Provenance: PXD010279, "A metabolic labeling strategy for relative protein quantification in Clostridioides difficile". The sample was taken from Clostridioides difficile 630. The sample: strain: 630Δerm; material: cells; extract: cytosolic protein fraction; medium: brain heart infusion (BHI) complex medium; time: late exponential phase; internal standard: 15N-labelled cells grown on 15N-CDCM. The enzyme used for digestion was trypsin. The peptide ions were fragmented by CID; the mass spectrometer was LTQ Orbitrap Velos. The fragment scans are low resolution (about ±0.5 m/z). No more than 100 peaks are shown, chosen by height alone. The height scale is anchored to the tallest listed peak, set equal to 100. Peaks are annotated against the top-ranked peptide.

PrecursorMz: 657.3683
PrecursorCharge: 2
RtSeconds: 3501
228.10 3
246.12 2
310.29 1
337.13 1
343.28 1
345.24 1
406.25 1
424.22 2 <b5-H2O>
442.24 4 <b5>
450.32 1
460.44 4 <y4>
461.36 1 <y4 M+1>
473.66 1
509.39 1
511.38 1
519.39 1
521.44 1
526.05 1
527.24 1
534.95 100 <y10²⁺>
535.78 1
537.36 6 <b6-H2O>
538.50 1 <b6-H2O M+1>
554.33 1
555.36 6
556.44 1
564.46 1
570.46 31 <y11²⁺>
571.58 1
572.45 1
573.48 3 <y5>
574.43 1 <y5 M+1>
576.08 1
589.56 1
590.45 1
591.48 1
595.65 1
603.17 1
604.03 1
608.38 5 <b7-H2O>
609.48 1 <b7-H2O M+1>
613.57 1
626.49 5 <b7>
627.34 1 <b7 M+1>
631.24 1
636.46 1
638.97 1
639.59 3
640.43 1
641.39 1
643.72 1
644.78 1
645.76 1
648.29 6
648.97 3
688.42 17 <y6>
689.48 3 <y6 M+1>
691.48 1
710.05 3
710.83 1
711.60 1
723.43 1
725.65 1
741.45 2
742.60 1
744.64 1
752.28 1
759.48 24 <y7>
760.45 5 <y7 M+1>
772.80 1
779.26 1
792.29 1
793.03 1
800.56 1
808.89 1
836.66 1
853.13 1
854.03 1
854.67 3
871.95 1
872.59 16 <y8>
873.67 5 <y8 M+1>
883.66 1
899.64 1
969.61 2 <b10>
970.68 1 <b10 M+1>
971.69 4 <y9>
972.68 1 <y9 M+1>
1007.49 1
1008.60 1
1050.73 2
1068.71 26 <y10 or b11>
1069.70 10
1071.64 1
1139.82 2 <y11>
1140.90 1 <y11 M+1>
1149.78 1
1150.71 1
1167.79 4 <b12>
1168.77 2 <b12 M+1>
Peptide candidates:
1. SSAPVLADLDVVK - 99%
Mods: none
Error: -1.4 ppm
Explained intensity: 75%
Bond coverage: 10 of 12
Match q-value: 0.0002
Protein match: ABC-type transport system, iron-family extracellular solute-binding protein (CD630_29990, Q184J0)
Residues: 321-333
Measured neutral mass: 1312.722 Da
Order not shown by the fragments: none